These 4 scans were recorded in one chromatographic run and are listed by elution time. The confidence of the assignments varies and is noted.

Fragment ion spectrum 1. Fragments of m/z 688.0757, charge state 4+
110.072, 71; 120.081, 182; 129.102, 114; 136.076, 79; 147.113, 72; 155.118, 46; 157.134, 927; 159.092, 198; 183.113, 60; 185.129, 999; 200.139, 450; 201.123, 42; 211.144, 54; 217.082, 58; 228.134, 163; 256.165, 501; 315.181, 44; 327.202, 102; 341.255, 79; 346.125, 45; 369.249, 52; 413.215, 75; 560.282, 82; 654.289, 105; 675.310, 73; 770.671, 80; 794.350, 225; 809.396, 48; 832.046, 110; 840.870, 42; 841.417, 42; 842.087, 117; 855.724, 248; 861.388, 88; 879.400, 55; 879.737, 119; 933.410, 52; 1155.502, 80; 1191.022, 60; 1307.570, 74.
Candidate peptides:
* LAALASEEVWKEDPDSFWDFHEK 0.99
Error: +1.1 ppm
Share of listed intensity explained: 81%
Measured neutral mass: 2748.274 Da
Peak annotations: Imm-H = 110.072, Imm-F = 120.081, y1-H2O = 129.102, y1 = 147.113, a2 = 157.134, Imm-W = 159.092, b2 = 185.129, int(SE) = 217.082, b3 = 256.165, int(WK) = 315.181, int(AALA) = 327.202, a4 = 341.255, int(SEE) = 346.125, b4 = 369.249, y3 = 413.215, y4 = 560.282, y10++ = 654.289, y5 = 675.310, y18+++ = 770.671, y19+++ = 794.350, y20+++ = 832.046, y21+++ = 855.724, y6 = 861.388, y22+++ = 879.400, y22+++ iso1 = 879.737, y14++ = 933.410, y18++ = 1155.502, y19++ = 1191.022, y10 = 1307.570

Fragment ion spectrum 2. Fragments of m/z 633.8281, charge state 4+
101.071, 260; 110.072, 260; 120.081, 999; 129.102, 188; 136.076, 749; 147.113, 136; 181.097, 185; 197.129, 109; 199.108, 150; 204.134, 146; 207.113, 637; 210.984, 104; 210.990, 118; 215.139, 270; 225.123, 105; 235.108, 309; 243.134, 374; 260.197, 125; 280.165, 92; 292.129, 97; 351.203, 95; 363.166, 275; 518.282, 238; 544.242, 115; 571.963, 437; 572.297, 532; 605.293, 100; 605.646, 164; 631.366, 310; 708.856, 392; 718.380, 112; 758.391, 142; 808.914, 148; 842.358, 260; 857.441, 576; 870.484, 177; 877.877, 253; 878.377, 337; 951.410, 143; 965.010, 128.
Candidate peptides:
* AYQLELTPTVFFDHPTIHAFGK 0.99
Error: -0.6 ppm
Share of listed intensity explained: 79%
Measured neutral mass: 2531.283 Da
Peak annotations: Imm-Q = 101.071, Imm-H = 110.072, Imm-F = 120.081, y1-H2O = 129.102, Imm-Y = 136.076, y1 = 147.113, int(TP-H2O) = 181.097, int(LT-H2O) = 197.129, int(TP) = 199.108, y2 = 204.134, a2 = 207.113, int(LT) = 215.139, int(LE-H2O) = 225.123, b2 = 235.108, int(LE) = 243.134, int(YQ) = 292.129, y3 = 351.203, b3 = 363.166, y15+++ = 571.963, y15+++ iso1 = 572.297, b5 = 605.293, y16+++ = 605.646, y12++ = 708.856, b6 = 718.380, y13++ = 758.391, y14++ = 808.914, y15++ = 857.441, y8 = 870.484

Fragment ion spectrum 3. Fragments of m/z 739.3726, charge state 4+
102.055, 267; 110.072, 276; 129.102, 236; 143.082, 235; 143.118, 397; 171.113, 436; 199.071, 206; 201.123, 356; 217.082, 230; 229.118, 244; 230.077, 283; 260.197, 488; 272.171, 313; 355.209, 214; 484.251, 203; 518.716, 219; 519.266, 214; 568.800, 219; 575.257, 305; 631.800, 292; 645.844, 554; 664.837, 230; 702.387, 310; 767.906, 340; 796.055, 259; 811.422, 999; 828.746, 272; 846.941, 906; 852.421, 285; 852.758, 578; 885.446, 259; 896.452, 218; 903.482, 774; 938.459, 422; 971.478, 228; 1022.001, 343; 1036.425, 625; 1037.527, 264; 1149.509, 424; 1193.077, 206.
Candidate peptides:
* IGAQSM[+15.9949]SESEIIASMLGQLIEHHTDLK 0.90
Error: +3.0 ppm
Share of listed intensity explained: 57%
Measured neutral mass: 2953.461 Da
Peak annotations: Imm-E = 102.055, Imm-H = 110.072, y1-H2O = 129.102, a2 = 143.118, b2 = 171.113, int(SE-H2O) = 199.071, int(DL-CO) = 201.123, int(SE) = 217.082, int(DL) = 229.118, y2 = 260.197, y11++ = 645.844, y12++ = 702.387, y13++ = 767.906, y14++ = 811.422, y15++ = 846.941, y16++ = 903.482, b10 = 1036.425, b11 = 1149.509

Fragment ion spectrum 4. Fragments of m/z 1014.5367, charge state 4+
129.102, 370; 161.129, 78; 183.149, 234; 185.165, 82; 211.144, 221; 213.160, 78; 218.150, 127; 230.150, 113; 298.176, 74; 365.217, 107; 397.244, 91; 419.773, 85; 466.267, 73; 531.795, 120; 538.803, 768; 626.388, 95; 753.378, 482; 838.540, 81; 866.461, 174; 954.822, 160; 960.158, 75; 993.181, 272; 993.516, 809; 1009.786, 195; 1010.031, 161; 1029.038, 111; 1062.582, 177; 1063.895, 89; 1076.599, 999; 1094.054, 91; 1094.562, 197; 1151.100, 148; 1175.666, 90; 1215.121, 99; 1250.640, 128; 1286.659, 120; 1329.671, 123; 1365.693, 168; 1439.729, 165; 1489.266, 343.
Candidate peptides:
* VTKPTVVLVNDGTASAAEIM[+15.9949]AAALHESSNVPLIGETTFGK 0.60
* another sequence or form 0.40
Measured neutral mass: 4054.118 Da
Peak annotations: y1-H2O = 129.102, b8++ = 419.773, y10++ = 531.795, b6 = 626.388, b8 = 838.540, prec-H2O++++ = 1010.031, y10 = 1062.582

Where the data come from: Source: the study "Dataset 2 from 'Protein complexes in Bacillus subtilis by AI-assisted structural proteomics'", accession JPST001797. Species sampled: Bacillus subtilis subsp. subtilis str. 168. Sample conditions: strain: 168; material: cell debris (insoluble fraction); treatment: in-cell crosslinking with DSSO; fraction: SCX 8. The protease used was trypsin. For these measurements the instrument was Q Exactive HF.